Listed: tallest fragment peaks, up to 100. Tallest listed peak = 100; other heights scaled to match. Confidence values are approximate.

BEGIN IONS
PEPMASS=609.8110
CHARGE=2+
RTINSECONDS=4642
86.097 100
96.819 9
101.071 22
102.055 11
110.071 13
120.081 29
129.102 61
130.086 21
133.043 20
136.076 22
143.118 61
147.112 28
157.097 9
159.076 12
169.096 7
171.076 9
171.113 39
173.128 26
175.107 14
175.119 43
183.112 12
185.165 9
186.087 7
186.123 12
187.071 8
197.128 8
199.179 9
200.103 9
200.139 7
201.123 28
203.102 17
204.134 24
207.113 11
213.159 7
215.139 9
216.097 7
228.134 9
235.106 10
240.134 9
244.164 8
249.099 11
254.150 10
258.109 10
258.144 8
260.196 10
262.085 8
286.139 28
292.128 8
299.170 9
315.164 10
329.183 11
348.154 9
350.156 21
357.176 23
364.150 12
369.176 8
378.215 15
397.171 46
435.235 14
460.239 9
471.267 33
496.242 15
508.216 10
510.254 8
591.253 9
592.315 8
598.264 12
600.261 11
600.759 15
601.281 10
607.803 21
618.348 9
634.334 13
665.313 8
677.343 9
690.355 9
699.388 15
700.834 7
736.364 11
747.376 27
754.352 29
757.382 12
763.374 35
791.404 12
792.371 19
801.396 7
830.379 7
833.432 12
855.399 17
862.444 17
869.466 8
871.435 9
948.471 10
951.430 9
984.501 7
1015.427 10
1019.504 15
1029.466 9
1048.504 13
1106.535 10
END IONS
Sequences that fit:
#1 VADAVEAM[Oxidation]QLR, high
PTMs: oxidation on M8
Molecular formula: C50H87N15O18S
Cleavages seen: 6 of 10
Peaks accounted for: y1+ 175.12 | y5+ 634.33 | y6+ 763.37 | y7+ 862.44 | y9+ 1048.50 | b2+ 171.11 | b3+ 286.14 | b4+ 357.18 | a2+ 143.12 | a3+ 258.14 | a4+ 329.18 | internal-ADA 258.11 | imm(L/I) 86.10 | imm(Q) 101.07 | imm(E) 102.06

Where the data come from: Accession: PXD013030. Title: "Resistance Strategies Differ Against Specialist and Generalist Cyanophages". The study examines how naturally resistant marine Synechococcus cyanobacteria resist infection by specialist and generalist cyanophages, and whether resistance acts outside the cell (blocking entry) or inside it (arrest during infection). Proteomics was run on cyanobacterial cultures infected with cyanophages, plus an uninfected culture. Conditions of this sample: organism: Synechococcus; treatment: cyanophage infection. Peptides were generated by digestion with trypsin. Acquisition details: instrument Q Exactive, fragmentation HCD.